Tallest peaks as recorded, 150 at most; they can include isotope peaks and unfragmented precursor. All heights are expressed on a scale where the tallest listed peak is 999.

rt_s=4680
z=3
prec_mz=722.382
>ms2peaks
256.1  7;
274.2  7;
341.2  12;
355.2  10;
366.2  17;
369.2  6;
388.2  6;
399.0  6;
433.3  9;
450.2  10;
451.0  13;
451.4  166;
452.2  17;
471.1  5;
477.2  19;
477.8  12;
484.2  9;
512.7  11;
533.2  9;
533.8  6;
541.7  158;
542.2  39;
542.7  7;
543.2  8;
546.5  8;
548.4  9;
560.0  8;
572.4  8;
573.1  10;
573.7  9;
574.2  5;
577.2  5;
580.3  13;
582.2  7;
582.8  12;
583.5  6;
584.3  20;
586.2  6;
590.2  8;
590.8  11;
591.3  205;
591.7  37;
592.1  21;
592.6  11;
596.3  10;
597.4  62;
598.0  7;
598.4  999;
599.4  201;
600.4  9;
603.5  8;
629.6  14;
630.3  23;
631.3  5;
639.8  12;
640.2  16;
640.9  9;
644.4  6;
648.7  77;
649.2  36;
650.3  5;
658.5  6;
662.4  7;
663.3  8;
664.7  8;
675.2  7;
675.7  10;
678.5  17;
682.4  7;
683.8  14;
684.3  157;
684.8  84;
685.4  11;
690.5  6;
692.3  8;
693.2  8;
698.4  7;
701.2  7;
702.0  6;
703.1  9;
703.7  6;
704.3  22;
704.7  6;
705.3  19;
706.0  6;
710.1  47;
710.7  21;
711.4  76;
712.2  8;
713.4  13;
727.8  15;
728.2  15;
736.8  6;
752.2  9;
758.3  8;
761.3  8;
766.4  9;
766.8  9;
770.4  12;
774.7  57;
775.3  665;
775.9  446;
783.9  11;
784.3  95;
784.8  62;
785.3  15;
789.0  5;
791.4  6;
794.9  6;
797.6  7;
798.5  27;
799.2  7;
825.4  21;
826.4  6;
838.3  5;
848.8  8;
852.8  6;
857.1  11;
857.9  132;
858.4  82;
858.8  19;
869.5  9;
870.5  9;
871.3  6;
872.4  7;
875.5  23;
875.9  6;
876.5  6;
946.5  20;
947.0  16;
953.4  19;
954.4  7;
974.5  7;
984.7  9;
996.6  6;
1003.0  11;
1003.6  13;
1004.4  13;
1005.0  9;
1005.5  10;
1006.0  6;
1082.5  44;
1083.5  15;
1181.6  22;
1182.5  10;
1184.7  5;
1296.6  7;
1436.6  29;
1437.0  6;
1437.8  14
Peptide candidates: {"[TMTpro]-QDYNQEVDASIFK[TMTpro]": "confident"}
Modified residues: a TMTpro tag on the N-terminus and a TMTpro tag on K13; Calculated monoisotopic mass: 2164.1297 Da; Cleavages seen: 7 of 12; Source protein: Interferon regulatory factor 8 (IRF8, Q02556); Protein's organism: Homo sapiens; Order taken from the database: Q1-N4, Q5-E6, S10-I11
Peaks accounted for: 598.4 -> y2; 775.3 -> b11-H2O^2+; 591.3 -> b7^2+; 599.4 -> y2 13C; 451.4 -> y1; 541.7 -> b6^2+; 684.3 -> b9^2+; 857.9 -> b12^2+; 784.3 -> b11^2+; 648.7 -> b8^2+; 1082.5 -> b6; 1436.6 -> b10-H2O; 798.5 -> y4; 1181.6 -> b7; 825.4 -> b4; 452.2 -> y1 13C; 1083.5 -> b6 13C; 1182.5 -> b7 13C; 826.4 -> b4 13C

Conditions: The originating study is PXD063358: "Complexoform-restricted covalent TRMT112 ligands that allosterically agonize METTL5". Sample origin: Homo sapiens. Sample conditions: strain: Ramos; material: cells; extract: streptavidin enrichment of probe-labelled proteins (protein-directed ABPP); method: TMT multiplex, MS3, Orbitrap; multiplexed conditions: DMSO or competitors FWG-1A, FWG-1B, FWG-2A, FWG-2B (50 µM, 3 h) followed by alkyne probes FWG-3A, FWG-3B, FWG-4A, FWG-4B (10 µM, 1 h); fraction: 06. Cleavage enzyme: trypsin. The fragmentation method was CID. The fragment scans are low resolution (about ±0.5 m/z).